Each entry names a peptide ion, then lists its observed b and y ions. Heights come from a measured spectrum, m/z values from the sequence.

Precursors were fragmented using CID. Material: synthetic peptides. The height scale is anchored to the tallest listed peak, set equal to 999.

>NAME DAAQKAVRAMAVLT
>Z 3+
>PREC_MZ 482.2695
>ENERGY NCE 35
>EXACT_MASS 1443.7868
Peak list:
187.071   14 b2
233.150   22 y2
258.108   10 b3
293.153   1 b6++
332.218   2 y3
381.221   1 y7++
386.167   8 b4
403.255   5 y4
420.738   6 b8++
430.755   3 y8++
456.257   18 b9++
514.262   5 b5
521.777   21 b10++
530.321   2 y10++
534.296   4 y5
557.295   31 b11++
585.299   19 b6
594.350   7 y11++
605.333   2 y6
606.830   218 b12++
629.869   3 y12++
663.372   999 b13++
684.367   3 b7
761.434   1 y7
840.469   2 b8
860.502   1 y8
911.506   1 b9
931.539   1 y9
1042.546   1 b10
1113.583   1 b11

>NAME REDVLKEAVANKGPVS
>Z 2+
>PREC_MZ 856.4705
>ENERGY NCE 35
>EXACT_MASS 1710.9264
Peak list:
286.151   22 b2
302.171   13 y3
359.193   35 y4
386.222   2 y8++
401.178   210 b3
471.256   15 b8++
486.261   2 y10++
487.287   73 y5
500.246   80 b4
520.790   7 b9++
550.309   26 y11++
556.309   17 b10++
601.330   66 y6
606.851   1 y12++
613.330   231 b5
656.385   6 y13++
672.367   122 y7
677.378   525 b12++
705.889   272 b13++
741.425   274 b6
754.415   44 b14++
771.436   52 y8
778.420   7 y15++
803.949   999 b15++
842.473   116 y9
870.468   105 b7
941.505   132 b8
971.516   77 y10
1040.573   354 b9
1099.611   59 y11
1111.611   253 b10
1212.695   34 y12
1225.654   166 b11
1311.763   122 y13
1353.749   195 b12
1410.770   67 b13
1426.790   21 y14
1555.833   7 y15

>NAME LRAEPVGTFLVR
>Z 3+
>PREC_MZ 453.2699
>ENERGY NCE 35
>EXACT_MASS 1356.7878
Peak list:
171.118   2 b3++
175.119   68 y1
194.139   1 y3++
267.674   122 y4++
270.192   40 b2
274.187   208 y2
284.166   562 b5++
318.197   125 y5++
333.700   999 b6++
341.230   14 b3
346.708   435 y6++
362.211   194 b7++
387.271   432 y3
412.735   547 b8++
444.769   51 y8++
470.272   280 b4
486.269   394 b9++
509.290   1 y9++
534.340   429 y4
542.811   254 b10++
567.325   388 b5
592.345   104 b11++
622.859   23 y11++
635.388   60 y5
666.393   726 b6
692.409   462 y6
723.415   71 b7
791.477   6 y7
824.462   61 b8
971.531   4 b9

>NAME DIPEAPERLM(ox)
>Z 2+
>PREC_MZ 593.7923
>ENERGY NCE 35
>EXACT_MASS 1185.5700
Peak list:
166.053   1 y1
229.118   5 b2
279.137   3 y2
326.171   2 b3
331.171   1 y5++
366.689   1 y6++
431.210   1 y7++
435.238   3 y3
454.727   1 b8++
455.214   7 b4
479.737   999 y8++
511.269   1 b9++
526.251   56 b5
536.279   2 y9++
564.281   1 y4
623.304   1 b6
661.334   91 y5
732.371   24 y6
752.346   1 b7
861.413   5 y7
908.447   4 b8
958.466   25 y8
1021.531   6 b9
1071.550   1 y9

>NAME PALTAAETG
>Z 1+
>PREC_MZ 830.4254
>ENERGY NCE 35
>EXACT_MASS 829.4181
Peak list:
282.181   70 b3
306.130   4 y3
377.167   7 y4
383.229   140 b4
448.204   17 y5
454.266   220 b5
525.303   405 b6
549.251   77 y6
654.346   999 b7
662.336   74 y7
733.373   6 y8
755.393   928 b8

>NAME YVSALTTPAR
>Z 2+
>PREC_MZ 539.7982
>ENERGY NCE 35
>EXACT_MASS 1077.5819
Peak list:
175.119   17 y1
246.156   8 y2
263.139   264 b2
273.156   5 y5++
329.698   21 y6++
343.209   209 y3
350.171   60 b3
365.216   1 y7++
408.732   45 y8++
421.208   71 b4
444.257   295 y4
458.267   4 y9++
534.292   24 b5
545.304   214 y5
635.340   146 b6
658.388   272 y6
729.425   98 y7
736.388   58 b7
816.457   999 y8
833.440   8 b8
904.477   8 b9
915.526   11 y9

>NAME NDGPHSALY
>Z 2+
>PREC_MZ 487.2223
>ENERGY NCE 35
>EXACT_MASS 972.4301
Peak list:
182.081   479 y1
230.077   97 b2
261.109   1 b5++
287.099   10 b3
295.165   108 y2
304.625   2 b6++
340.143   7 b7++
366.202   14 y3
372.687   43 y7++
384.151   3 b4
396.685   163 b8++
430.201   44 y8++
453.234   28 y4
521.210   47 b5
590.293   5 y5
608.242   6 b6
679.279   107 b7
687.346   37 y6
744.367   245 y7
792.363   999 b8
859.394   14 y8